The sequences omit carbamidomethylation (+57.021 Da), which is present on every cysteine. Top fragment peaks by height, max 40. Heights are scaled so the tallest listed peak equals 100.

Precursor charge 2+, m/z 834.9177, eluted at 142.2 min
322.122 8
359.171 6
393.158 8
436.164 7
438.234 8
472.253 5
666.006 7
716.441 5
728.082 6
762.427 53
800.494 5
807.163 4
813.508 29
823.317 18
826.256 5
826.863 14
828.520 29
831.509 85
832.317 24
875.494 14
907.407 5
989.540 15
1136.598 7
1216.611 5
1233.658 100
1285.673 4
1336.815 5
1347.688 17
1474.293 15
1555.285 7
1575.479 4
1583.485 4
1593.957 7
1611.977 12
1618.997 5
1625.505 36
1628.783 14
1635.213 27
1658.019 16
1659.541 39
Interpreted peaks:
322.122 → b2
359.171 → int. NPF
436.164 → b3
438.234 → y3
472.253 → int. PFNL
875.494 → y7
907.407 → b7
989.540 → y8
1136.598 → y9
1233.658 → y10
1347.688 → y11
ID: (+43.01)-FMNPFNLPNLYQK
How sure: medium
Precursor neutral mass: 1667.821 Da

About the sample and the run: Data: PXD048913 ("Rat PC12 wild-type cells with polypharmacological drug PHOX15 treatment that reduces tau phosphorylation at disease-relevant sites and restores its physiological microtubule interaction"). Organism of origin: Rattus norvegicus. The digest was prepared with trypsin. Instrument: Q Exactive.